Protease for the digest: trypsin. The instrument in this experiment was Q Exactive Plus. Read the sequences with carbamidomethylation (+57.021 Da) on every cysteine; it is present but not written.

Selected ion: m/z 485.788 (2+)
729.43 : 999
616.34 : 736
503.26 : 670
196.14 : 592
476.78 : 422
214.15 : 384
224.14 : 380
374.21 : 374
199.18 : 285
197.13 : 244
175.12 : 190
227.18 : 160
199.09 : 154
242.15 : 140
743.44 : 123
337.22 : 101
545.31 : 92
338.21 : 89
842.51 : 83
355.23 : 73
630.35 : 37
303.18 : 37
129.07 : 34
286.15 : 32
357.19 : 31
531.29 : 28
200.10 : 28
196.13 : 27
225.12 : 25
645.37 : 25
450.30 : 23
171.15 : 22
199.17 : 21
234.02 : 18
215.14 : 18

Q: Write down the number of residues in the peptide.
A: 8 residues long.

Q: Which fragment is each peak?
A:
mz,ion
175.12,y1 +R
303.18,y2 +Q
374.21,y3 +A
503.26,y4 +E
616.34,y5 +L
729.43,y6 +L
842.51,y7 +L
242.15,b2 +QL
355.23,b3 +L
286.15,y2-NH3
357.19,y3-NH3
224.14,b2-H2O
225.12,b2-NH3
337.22,b3-H2O
338.21,b3-NH3
450.30,b4-H2O
214.15,a2
476.78,precursor-H2O^2+
199.18,int(LL-CO)
200.10,int(AQ)
227.18,int(LL)

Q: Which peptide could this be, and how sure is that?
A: QLLLEAQR, probability 0.99

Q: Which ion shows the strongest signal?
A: m/z 729.43 is identified as y6, representing the last 6 residues (LLEAQR), charge 1+.

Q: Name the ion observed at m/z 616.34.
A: The ion at m/z 616.34 is y5, corresponding to the last 5 residues (LEAQR), charge 1+.

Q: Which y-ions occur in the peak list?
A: y1, y2, y3, y4, y5, y6 and y7.

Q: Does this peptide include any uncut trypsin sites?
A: There are none.